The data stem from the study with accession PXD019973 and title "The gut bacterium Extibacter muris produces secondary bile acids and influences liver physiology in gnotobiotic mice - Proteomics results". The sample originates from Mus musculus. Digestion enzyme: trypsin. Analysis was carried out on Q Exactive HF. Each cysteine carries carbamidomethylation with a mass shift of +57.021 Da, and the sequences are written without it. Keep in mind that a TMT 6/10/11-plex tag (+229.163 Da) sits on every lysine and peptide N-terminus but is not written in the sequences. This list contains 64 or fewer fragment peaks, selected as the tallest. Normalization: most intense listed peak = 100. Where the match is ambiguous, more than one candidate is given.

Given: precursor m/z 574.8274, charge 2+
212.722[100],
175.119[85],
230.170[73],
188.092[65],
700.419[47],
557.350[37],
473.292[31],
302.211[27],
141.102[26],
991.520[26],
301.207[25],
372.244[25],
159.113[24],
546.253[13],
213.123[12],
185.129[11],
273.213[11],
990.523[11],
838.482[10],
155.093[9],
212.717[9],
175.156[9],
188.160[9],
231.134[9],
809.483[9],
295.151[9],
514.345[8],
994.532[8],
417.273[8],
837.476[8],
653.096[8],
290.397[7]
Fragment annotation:
* 175.119 = y1 +R
* 301.207 = b1 +A
* 372.244 = b2 +A
* 473.292 = b3 +T
* 700.419 = b5 +IN
* 837.476 = b6 +H
* 295.151 = y2-NH3
* 546.253 = y4-NH3
* 273.213 = a1
* 809.483 = a6
* 230.170 = cleaved tag
Top hit: AATINHHR
P(correct): 99%
Modifications: only the fixed ones; Calculated mass: 1147.6413 Da; Bonds covered: 6 of 7; Organism: Mus musculus; Order taken from the database: I4-N5